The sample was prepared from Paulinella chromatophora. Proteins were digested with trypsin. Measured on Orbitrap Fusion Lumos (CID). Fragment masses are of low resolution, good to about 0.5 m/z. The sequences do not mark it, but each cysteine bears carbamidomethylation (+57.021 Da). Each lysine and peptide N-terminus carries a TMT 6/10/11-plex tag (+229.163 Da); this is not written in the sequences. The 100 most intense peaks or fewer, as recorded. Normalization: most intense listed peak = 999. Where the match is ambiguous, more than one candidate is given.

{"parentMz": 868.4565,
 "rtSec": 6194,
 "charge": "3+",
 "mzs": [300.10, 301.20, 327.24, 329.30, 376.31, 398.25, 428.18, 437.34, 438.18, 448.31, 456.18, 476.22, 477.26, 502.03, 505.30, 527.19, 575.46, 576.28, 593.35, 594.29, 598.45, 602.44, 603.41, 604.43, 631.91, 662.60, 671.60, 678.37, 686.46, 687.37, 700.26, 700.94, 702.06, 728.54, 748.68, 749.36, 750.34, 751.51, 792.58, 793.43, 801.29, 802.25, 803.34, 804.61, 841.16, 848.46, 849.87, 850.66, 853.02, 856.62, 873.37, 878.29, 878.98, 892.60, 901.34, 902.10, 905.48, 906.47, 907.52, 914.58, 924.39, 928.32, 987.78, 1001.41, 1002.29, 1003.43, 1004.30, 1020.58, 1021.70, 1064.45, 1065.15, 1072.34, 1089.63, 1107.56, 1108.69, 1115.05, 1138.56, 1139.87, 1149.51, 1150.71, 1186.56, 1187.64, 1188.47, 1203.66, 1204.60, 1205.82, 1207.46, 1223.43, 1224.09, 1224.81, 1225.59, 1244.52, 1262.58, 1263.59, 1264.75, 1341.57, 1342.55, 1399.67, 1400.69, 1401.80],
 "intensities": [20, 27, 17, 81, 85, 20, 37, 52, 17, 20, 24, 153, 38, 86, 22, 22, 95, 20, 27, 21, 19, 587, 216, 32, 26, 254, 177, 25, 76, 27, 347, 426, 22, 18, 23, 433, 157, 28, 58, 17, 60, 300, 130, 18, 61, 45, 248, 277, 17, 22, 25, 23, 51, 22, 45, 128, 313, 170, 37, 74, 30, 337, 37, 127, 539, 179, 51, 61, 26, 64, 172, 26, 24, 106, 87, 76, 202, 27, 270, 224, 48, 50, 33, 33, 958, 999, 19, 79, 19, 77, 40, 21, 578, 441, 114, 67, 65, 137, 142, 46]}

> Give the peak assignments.
- 301.20: a1
- 329.30: b1
- 376.31: y1
- 448.31: a2
- 476.22: b2
- 477.26: b2+i
- 505.30: y2
- 575.46: b9^2
- 602.44: y3
- 603.41: y3+i
- 631.91: b10^2
- 700.26: b11^2
- 749.36: y4
- 750.34: y4+i
- 801.29: y12^2
- 802.25: b6
- 803.34: b6+i
- 848.46: y5
- 849.87: b14^2
- 873.37: b7
- 901.34: y14^2
- 905.48: y6
- 906.47: y6+i
- 928.32: b16^2
- 1001.41: b17^2
- 1002.29: b8
- 1020.58: y7
- 1021.70: y7+i
- 1064.45: y18^2
- 1107.56: y8
- 1108.69: y8+i
- 1138.56: y19^2
- 1149.51: b9
- 1150.71: b9+i
- 1186.56: y9-H2O
- 1204.60: y9
- 1262.58: b10
- 1263.59: b10+i
- 1341.57: y10
- 1342.55: y10+i
- 1399.67: b11
- 1400.69: b11+i

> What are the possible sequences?
VFPGGDAEFIHPSDGVFPEK
Confidence: 99%